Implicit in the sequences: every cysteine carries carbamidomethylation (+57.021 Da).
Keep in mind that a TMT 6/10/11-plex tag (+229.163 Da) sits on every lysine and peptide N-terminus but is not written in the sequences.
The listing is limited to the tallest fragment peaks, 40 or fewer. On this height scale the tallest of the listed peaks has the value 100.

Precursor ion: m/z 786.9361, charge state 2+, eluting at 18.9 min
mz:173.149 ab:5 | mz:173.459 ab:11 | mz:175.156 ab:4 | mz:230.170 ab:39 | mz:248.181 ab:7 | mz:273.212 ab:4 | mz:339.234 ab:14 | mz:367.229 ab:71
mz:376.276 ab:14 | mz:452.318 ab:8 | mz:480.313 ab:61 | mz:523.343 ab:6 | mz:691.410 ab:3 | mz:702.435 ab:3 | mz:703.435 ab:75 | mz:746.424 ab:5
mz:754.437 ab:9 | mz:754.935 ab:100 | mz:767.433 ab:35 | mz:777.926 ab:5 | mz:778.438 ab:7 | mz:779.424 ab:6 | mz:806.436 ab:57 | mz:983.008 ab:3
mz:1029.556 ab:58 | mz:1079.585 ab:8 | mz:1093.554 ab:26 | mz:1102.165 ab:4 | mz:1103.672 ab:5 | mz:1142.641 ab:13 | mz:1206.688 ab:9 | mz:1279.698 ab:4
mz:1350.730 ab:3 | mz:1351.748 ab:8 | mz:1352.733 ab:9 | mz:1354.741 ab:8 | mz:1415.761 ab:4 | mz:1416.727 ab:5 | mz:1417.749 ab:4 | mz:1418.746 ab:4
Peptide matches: {"HLPNDPM(ox)FK": "99%"}
Mods: oxidation on M7 | Formula: C66[13C]8H115N15[15N]2O18S | Monoisotopic mass: 1571.8536 Da | Error: +2.6 ppm | Matched intensity: 82% | Backbone bonds with an ion: 6 of 8 | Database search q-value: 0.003 | Source protein: Citrate synthase, mitochondrial (CS, O75390) | Protein positions: 367-375 | Taxon: Homo sapiens | Residues the ladder does not order: P3-N4, P6-M7
Assignments:
376.28,y1
523.34,y2
767.43,y4
1093.55,y7
367.23,b1
480.31,b2
691.41,b4
806.44,b5
703.44,y4-CH4SO
1029.56,y7-CH4SO
1142.64,y8-CH4SO
339.23,a1
452.32,a2
778.44,a5
754.94,prec-CH4SO^2
777.93,prec-H2O^2
230.17,cleaved tag

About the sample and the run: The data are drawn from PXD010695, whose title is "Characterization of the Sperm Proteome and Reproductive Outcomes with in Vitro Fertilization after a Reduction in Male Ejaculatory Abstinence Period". The sample analysed here came from Homo sapiens. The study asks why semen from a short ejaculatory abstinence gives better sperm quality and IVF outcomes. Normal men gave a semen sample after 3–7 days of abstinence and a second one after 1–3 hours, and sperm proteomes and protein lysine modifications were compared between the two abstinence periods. Sample conditions: material: sperm from semen; clinical group: normal. The protease used was trypsin. The instrument in this experiment was Orbitrap Fusion; ions were fragmented by HCD.